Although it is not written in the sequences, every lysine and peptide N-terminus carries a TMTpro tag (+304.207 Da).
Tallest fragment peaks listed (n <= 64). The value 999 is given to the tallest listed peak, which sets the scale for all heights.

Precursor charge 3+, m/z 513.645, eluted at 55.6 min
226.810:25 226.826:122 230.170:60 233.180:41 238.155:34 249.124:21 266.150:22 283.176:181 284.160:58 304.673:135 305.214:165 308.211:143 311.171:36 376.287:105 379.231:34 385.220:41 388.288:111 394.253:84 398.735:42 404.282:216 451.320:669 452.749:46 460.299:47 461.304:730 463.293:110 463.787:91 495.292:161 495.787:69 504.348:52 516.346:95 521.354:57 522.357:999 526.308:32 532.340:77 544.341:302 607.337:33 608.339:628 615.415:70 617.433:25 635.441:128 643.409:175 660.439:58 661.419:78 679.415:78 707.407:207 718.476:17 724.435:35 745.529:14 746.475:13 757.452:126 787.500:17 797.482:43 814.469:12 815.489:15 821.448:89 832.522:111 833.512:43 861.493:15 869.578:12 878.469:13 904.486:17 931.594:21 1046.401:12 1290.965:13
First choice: VVM(+15.99)GNGPLK
Posterior probability: 95%
Modifications: oxidation on M3; Chemical formula: C56[13C]14H121N13[15N]4O18S; Calculated mass: 1537.9147 Da; Intensity explained: 27%; Bonds covered: 5 of 8; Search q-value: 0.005; Protein: UDP-N-acetylglucosamine 1-carboxyvinyltransferase (murA, Q6MRK7); Position in protein: 2-10; Taxon: Bdellovibrio bacteriovorus; Neutral mass: 1537.913 Da; Order not fixed by the main ion series: V2-G4, P7-L8
Peak labels: 305.214 = cleaved tag, 376.287 = a1, 404.282 = b1, 451.320 = y1, 643.409 = b4-CH4SO, 679.415 = a4, 707.407 = b4, 718.476 = y4, 757.452 = b5-CH4SO, 814.469 = b6-CH4SO, 815.489 = y5-NH3, 821.448 = b5, 832.522 = y5, 878.469 = b6

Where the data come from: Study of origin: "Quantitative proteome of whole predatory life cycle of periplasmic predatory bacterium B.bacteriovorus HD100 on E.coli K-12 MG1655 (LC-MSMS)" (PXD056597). The sample originates from Bdellovibrio bacteriovorus HD100. Sample details: strain: HD100 and K-12 MG1655; material: cell pellet; genotype: wild type; medium: Ca/HEPES buffer. enzyme=trypsin. These spectra were measured on Orbitrap Fusion Lumos.